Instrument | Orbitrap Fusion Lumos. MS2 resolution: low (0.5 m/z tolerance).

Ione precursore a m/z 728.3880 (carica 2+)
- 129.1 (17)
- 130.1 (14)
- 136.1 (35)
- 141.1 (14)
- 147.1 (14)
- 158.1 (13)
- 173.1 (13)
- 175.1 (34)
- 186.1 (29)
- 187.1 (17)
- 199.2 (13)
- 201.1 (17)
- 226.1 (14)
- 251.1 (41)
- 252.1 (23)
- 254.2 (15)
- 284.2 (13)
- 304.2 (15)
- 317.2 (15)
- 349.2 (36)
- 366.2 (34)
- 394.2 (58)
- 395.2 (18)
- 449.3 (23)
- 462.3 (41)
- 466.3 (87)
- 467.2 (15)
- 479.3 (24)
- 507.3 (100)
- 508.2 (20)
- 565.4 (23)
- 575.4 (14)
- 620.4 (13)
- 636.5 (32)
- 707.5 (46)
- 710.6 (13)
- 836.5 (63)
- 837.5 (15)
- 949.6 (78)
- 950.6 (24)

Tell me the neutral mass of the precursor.
M = (m/z − 1.00728) × 2 = 1454.761 Da.

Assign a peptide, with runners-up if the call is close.
(pyro)-QPANILEAAVPGHR
Probability correct: 0.99
Close rivals: nothing close

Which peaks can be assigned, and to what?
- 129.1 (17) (?)
- 130.1 (14) (?)
- 136.1 (35) (?)
- 141.1 (14) (?)
- 147.1 (14) (?)
- 158.1 (13) (y1-NH3)
- 173.1 (13) (?)
- 175.1 (34) (y1)
- 186.1 (29) (?)
- 187.1 (17) (?)
- 199.2 (13) (?)
- 201.1 (17) (?)
- 226.1 (14) (?)
- 251.1 (41) (?)
- 252.1 (23) (?)
- 254.2 (15) (?)
- 284.2 (13) (?)
- 304.2 (15) (?)
- 317.2 (15) (?)
- 349.2 (36) (?)
- 366.2 (34) (?)
- 394.2 (58) (b4)
- 395.2 (18) (b4 13C)
- 449.3 (23) (y4-NH3)
- 462.3 (41) (?)
- 466.3 (87) (y4)
- 467.2 (15) (y4 13C)
- 479.3 (24) (a5)
- 507.3 (100) (b5)
- 508.2 (20) (b5 13C)
- 565.4 (23) (y5)
- 575.4 (14) (?)
- 620.4 (13) (b6)
- 636.5 (32) (y6)
- 707.5 (46) (y7)
- 710.6 (13) (?)
- 836.5 (63) (y8)
- 837.5 (15) (y8 13C)
- 949.6 (78) (y9)
- 950.6 (24) (y9 13C)

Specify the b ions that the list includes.
b4, b5 and b6.